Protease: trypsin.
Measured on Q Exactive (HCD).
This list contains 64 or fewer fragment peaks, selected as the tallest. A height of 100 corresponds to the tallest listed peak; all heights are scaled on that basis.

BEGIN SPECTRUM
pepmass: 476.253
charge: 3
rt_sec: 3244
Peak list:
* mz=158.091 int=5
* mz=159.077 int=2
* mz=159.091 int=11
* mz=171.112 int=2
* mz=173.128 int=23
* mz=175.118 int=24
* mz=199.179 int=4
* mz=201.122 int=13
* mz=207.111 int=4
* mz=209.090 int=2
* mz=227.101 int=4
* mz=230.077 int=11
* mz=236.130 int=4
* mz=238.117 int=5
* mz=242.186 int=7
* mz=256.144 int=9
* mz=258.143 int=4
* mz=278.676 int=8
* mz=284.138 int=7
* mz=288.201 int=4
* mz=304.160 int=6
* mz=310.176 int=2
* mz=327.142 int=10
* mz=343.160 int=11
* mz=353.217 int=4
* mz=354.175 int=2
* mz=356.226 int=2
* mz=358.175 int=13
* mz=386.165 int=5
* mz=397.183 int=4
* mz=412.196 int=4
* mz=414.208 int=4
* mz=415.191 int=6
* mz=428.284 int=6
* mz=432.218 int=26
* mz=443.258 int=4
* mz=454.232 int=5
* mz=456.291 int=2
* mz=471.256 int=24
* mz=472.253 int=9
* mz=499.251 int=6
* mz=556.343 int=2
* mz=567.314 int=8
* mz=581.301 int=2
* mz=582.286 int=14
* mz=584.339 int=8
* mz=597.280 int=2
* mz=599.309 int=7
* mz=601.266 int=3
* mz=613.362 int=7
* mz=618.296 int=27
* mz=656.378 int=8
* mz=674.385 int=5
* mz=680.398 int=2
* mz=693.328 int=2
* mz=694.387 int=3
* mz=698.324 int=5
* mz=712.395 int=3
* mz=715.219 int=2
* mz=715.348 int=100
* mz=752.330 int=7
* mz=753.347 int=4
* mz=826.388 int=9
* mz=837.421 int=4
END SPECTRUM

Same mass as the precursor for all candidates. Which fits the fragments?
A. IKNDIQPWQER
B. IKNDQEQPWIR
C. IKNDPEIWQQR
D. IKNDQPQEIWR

A, IKNDIQPWQER.

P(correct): 99%
Annotated peaks: y1 = 175.118 | y2 = 304.160 | y3 = 432.218 | y4 = 618.296 | y5 = 715.348 | y5(2+) = 358.175 | b2 = 242.186 | b3 = 356.226 | b4 = 471.256 | b4(2+) = 236.130 | b5 = 584.339 | b6 = 712.395 | y1-NH3 = 158.091 | y3-H2O = 414.208 | y3-NH3 = 415.191 | y4-NH3 = 601.266 | y5-NH3 = 698.324 | y6-NH3 = 826.388 | b4-NH3 = 454.232 | b5-NH3 = 567.314 | b6-H2O = 694.387 | a4 = 443.258 | a5 = 556.343 | int ND = 230.077 | int PW-CO = 256.144 | int PW = 284.138 | int NDI = 343.160 | int QPW = 412.196 | imm W = 159.091